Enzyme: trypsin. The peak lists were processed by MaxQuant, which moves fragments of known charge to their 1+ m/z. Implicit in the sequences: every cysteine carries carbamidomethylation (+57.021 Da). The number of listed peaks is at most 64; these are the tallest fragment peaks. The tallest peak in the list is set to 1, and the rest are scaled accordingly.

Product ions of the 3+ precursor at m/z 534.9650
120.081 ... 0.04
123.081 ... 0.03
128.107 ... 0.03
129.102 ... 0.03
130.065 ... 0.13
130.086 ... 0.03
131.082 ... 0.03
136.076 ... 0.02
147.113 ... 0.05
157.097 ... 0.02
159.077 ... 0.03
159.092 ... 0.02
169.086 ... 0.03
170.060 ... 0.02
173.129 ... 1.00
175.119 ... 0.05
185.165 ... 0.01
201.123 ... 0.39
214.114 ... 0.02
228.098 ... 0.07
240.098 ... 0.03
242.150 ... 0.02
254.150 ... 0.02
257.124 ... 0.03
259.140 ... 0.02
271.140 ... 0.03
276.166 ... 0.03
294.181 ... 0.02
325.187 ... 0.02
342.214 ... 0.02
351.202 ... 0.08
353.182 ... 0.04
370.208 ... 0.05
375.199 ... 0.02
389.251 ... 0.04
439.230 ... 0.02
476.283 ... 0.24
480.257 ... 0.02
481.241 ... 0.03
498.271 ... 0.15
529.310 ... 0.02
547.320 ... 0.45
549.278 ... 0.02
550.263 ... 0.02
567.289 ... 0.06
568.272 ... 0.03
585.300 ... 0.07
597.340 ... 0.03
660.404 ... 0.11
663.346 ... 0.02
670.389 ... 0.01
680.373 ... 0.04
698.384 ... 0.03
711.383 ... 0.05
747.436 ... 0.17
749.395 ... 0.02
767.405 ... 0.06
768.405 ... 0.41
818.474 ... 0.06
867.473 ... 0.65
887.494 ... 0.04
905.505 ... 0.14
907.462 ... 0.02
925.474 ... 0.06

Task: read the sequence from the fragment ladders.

For the precursor at m/z 534.9650 in charge state 3+, the neutral mass is 1601.873 Da.

Stepping through the y ions from the C-terminus, beginning from water plus a proton (19.018):
y1 175.119: +156.101 = R
y2 276.166: +101.047 = T
y3 389.251: +113.085 = L/I
y4 476.283: +87.032 = S
y5 547.320: +71.037 = A
y6 660.404: +113.084 = L/I
y7 747.436: +87.032 = S
y8 818.474: +71.038 = A
y9 905.505: +87.031 = S
Gap between the last y ion and the whole peptide (MH+): 697.38 = an open gap

Stepping through the b ions from the N-terminus, beginning from a proton (1.007):
b2 257.124: +256.117 = maybe Q + Q
b3 370.208: +113.084 = L/I
b4 498.271: +128.063 = Q
b5 585.300: +87.029 = S
b6 698.384: +113.084 = L/I

The steps fix {256.117}LQSLSASLASLTR, where a mass stands for residues that they leave open. Any L could be I.

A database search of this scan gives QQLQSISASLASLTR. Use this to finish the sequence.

Gap 256.117 -> QQ (256.117)
Calculated mass 1601.874 Da; observed 1601.873 Da.

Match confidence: 0.99
Explained peaks:
175.119 → y1
240.098 → b2-NH3
257.124 → b2
259.140 → y2-NH3
276.166 → y2
342.214 → a3
353.182 → b3-NH3
370.208 → b3
389.251 → y3
476.283 → y4
480.257 → b4-H2O
481.241 → b4-NH3
498.271 → b4
529.310 → y5-H2O
547.320 → y5
567.289 → b5-H2O
568.272 → b5-NH3
585.300 → b5
660.404 → y6
670.389 → a6
680.373 → b6-H2O
698.384 → b6
747.436 → y7
767.405 → b7-H2O
818.474 → y8
887.494 → y9-H2O
905.505 → y9
925.474 → b9-H2O